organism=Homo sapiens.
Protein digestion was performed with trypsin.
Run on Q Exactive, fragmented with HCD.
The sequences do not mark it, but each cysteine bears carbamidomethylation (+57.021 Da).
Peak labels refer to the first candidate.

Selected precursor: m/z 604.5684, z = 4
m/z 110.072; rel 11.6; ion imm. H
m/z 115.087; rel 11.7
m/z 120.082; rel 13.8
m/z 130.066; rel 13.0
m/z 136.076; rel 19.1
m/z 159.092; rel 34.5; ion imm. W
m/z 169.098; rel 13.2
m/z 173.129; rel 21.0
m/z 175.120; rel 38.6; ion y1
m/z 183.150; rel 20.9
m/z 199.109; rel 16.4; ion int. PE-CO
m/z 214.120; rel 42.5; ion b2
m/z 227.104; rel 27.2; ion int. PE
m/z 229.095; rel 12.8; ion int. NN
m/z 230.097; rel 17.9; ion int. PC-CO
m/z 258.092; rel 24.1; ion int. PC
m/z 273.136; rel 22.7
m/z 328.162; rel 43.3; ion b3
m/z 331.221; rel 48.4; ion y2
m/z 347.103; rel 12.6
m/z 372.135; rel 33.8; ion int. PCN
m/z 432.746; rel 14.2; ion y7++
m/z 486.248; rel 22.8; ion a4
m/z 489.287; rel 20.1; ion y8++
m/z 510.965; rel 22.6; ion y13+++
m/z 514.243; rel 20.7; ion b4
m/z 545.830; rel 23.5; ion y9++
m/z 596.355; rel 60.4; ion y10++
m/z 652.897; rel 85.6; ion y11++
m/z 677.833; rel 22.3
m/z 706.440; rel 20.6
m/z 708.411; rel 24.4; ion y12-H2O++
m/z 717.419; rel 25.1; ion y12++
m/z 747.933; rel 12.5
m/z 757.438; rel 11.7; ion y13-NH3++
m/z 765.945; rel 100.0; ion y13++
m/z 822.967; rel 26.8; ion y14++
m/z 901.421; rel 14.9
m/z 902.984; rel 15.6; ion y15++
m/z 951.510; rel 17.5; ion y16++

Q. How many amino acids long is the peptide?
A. Its length is 20 residues.

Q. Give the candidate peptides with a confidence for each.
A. VNNWPCNPELTLIAHLPDRR 0.99